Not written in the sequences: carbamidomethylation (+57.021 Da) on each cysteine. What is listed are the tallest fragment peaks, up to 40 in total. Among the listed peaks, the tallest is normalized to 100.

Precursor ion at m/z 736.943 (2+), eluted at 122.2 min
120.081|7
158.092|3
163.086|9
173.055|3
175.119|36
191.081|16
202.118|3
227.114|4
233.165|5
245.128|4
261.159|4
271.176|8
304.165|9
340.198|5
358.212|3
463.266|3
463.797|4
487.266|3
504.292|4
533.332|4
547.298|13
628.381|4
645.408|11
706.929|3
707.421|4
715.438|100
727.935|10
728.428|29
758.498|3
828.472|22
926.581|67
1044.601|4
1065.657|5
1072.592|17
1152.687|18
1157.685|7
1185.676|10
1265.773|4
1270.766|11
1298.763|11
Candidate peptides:
1. (carb)-FLSRPALPFILR - good
Intensity explained: 74% | Observed mass: 1471.871 Da | Order taken from the database: S3-R4, P5-A6
Identified fragments:
175.119  y1
645.408  y5
758.498  y6
926.581  y8
463.797  y8++
191.081  b1
304.165  b2
547.298  b4
828.472  b7
463.266  b8++
1072.592  b9
1185.676  b10
1298.763  b11
158.092  y1-NH3
271.176  y2-NH3
628.381  y5-NH3
1065.657  y9-NH3
533.332  y9-NH3++
1152.687  y10-NH3
1265.773  y11-NH3
163.086  a1
1044.601  a9
1157.685  a10
1270.766  a11
727.935  prec-H2O++
728.428  prec-NH3++
233.165  FI-CO internal
245.128  PF internal
261.159  FI internal
358.212  LPF internal
120.081  imm F

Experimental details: Digestion enzyme: trypsin. Note that the data were acquired on Orbitrap Exploris 480 with HCD fragmentation.